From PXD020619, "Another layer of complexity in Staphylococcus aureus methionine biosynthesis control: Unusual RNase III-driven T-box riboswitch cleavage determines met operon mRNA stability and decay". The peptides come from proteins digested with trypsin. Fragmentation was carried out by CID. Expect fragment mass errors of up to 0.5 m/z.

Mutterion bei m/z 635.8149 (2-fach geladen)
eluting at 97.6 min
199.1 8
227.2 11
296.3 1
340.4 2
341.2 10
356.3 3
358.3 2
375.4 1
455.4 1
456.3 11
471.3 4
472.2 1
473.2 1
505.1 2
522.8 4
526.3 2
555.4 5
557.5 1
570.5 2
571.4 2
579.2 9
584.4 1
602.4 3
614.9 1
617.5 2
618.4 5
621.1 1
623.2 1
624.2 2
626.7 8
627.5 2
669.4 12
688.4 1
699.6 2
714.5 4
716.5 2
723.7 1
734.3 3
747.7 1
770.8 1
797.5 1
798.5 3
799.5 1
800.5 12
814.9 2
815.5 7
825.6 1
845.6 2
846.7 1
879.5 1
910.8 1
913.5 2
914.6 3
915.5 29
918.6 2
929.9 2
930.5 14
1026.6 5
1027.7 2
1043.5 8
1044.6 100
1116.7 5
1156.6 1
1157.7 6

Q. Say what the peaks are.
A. 341.2 = y2, 456.3 = y3, 555.4 = y4, 669.4 = y5, 800.5 = y6, 915.5 = y7, 1044.6 = y8, 522.8 = y8 2+, 1157.7 = y9, 579.2 = y9 2+, 227.2 = b2, 356.3 = b3, 471.3 = b4, 602.4 = b5, 716.5 = b6, 815.5 = b7, 930.5 = b8, 1116.7 = b9, 1026.6 = y8-H2O, 570.5 = y9-H2O 2+, 798.5 = b7-NH3, 199.1 = a2, 472.2 = b4 13C, 799.5 = b7-NH3 13C, 1027.7 = y8-H2O 13C

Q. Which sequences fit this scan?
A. ILEDMNVDWK[Label:13C(6)15N(2)] (confident)